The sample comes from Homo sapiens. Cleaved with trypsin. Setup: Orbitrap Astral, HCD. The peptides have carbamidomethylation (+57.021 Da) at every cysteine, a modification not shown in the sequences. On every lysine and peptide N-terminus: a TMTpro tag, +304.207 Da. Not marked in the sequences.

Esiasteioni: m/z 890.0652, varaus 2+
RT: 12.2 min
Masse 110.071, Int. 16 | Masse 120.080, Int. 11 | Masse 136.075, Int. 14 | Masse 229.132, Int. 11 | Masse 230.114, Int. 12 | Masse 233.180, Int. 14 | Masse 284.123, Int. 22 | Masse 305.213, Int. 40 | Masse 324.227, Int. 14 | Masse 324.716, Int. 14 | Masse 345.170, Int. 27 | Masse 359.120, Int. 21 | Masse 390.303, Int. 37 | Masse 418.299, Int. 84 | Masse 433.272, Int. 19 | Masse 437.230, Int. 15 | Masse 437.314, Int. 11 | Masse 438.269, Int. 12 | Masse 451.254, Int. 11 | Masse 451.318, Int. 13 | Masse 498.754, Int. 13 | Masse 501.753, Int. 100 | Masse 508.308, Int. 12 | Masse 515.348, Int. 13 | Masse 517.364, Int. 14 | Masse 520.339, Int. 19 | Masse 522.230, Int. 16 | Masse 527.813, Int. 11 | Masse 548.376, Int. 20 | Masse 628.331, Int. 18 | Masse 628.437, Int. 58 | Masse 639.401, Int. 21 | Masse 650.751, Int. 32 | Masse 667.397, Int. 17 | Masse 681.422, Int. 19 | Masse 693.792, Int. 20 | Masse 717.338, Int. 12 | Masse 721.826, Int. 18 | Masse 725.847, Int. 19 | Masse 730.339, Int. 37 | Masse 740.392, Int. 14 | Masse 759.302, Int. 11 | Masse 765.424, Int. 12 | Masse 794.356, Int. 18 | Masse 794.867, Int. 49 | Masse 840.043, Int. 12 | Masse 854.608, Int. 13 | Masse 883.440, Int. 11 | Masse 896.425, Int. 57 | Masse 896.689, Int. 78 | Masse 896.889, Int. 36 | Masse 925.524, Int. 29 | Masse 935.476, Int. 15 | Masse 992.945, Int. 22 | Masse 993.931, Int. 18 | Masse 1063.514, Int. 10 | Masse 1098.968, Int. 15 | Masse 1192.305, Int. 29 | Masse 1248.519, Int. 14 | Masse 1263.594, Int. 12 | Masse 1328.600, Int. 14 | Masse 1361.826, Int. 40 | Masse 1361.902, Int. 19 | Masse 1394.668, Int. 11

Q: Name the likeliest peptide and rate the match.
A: IPLLIGGATTSK, 99%

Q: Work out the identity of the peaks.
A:
451.318: y1 +K
639.401: y3 +TS
925.524: y7
1361.826: y11
681.422: y11++
418.299: b1 +I
515.348: b2 +P
628.437: b3 +L
854.608: b5 +LI
520.339: y2-H2O
390.303: a1
230.114: int. GAT
324.227: int. PLL
437.314: int. PLLI
305.213: whole tag

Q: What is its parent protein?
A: Methionine synthase (MTR, Q99707), residues 854 to 865.

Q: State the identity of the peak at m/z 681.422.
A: The ion y11++ accounts for m/z 681.422: the last 11 residues (PLLIGGATTSK), charge 2+.

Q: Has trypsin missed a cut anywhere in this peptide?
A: No, none.

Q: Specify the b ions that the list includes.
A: b1, b2, b3 and b5.